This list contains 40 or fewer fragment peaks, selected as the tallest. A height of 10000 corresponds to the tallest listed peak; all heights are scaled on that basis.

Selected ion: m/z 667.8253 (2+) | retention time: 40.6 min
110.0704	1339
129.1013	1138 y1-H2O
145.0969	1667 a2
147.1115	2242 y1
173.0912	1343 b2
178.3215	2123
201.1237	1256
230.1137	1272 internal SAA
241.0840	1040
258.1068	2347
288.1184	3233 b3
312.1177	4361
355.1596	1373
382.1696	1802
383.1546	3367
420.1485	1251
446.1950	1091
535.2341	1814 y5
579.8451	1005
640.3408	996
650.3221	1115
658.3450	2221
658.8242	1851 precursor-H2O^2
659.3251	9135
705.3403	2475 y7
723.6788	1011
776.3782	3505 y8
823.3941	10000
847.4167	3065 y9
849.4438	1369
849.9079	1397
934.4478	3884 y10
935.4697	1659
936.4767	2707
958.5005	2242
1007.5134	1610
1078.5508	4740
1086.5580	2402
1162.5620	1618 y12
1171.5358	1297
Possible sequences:
#1 TADLSAAGISADDK, probability 99%
Modifications: none; Theoretical neutral mass: 1333.6361 Da; Mass error: -0.1 ppm; Bonds covered: 8 of 13; Observed mass: 1333.636 Da

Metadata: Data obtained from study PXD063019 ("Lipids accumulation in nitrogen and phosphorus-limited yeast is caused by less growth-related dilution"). Organisms in this study: Yarrowia lipolytica and Rhodotorula toruloides. Conditions of this sample: strain: IFO0880; material: cells; method: label-free data-dependent acquisition, Orbitrap Fusion Lumos. For digestion, trypsin was used. Peptide fragmentation: HCD.